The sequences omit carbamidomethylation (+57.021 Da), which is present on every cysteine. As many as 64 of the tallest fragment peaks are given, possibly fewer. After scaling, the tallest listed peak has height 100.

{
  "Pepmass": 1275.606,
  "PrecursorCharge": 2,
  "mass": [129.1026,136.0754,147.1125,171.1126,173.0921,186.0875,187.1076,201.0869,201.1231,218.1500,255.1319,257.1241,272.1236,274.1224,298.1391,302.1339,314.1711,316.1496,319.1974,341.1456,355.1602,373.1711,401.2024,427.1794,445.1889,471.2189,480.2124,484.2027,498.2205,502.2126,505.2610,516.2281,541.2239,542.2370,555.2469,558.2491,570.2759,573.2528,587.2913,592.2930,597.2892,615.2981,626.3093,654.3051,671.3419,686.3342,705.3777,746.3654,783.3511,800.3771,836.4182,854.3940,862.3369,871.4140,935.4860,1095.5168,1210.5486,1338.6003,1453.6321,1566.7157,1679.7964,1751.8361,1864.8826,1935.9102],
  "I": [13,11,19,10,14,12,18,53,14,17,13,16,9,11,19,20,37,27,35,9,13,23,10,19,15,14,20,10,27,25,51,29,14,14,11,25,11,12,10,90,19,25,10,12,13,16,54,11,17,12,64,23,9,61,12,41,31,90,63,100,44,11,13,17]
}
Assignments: 147.1125 y1 | 218.1500 y2 | 319.1974 y3 | 505.2610 y5 | 592.2930 y6 | 705.3777 y7 | 836.4182 y8 | 935.4860 y9 | 1095.5168 y10 | 1210.5486 y11 | 1338.6003 y13 | 1453.6321 y14 | 1566.7157 y15 | 1679.7964 y16 | 1864.8826 y18 | 1935.9102 y19 | 201.0869 b2 | 314.1711 b3 | 401.2024 b4 | 516.2281 b5 | 615.2981 b6 | 686.3342 b7 | 800.3771 b8 | 871.4140 b9 | 129.1026 y1-H2O | 201.1231 y2-NH3 | 498.2205 b5-H2O | 597.2892 b6-H2O | 783.3511 b8-NH3 | 854.3940 b9-NH3 | 173.0921 a2 | 171.1126 int VA | 186.0875 int AN | 257.1241 int ANA | 298.1391 int ISD-H2O | 302.1339 int SDV | 316.1496 int ISD | 373.1711 int SDVA
Matches: {"AEISDVANAILDGADCVMLSGETAK": "99%"}
Mods: only the fixed ones; Formula: C105H176N28O41S2; Theoretical neutral mass: 2549.1989 Da; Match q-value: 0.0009

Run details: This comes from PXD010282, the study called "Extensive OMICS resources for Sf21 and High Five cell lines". The study's record names Spodoptera frugiperda and Trichoplusia ni. Recorded for this sample: strain: Sf21; material: cells; extract: tryptic peptides, high pH reversed-phase prefractionated; method: MaxQuant Andromeda peak list, HCD FTMS. Digest: trypsin. These are deconvoluted peaks, so an ion of higher charge, the precursor included, can appear at its 1+ m/z.